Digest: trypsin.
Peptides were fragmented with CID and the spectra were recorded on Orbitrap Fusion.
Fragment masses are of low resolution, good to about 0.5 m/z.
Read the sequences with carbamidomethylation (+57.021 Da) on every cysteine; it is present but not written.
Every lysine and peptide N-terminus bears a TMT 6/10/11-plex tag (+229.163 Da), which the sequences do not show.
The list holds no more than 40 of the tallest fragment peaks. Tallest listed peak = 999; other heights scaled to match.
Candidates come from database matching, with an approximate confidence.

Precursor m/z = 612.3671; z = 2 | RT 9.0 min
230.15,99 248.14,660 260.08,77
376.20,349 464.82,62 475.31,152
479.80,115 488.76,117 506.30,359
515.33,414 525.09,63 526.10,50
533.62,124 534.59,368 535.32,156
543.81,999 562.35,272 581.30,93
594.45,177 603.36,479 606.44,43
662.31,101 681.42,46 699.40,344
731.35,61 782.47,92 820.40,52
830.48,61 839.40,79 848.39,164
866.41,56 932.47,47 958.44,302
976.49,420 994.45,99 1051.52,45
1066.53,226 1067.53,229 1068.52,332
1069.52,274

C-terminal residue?
K, lysine.

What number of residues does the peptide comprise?
Residues: 7.

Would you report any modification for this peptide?
Modifications to report: none.

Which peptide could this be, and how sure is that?
* HGTHSVK (very likely, 95%)

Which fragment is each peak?
376.20 -> y1 | 475.31 -> y2 | 562.35 -> y3 | 603.36 -> precursor-H2O++ | 662.31 -> b4 | 681.42 -> y4-H2O | 699.40 -> y4 | 731.35 -> b5-H2O | 782.47 -> y5-H2O | 820.40 -> a6 | 830.48 -> b6-H2O | 839.40 -> y6-H2O | 848.39 -> b6

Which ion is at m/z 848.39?
The peak at m/z 848.39 is assigned to b6, which represents the first 6 residues (HGTHSV), charge 1+.

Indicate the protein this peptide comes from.
Tubulointerstitial nephritis antigen-like (TINAGL1, Q9GZM7), residues 397 to 403.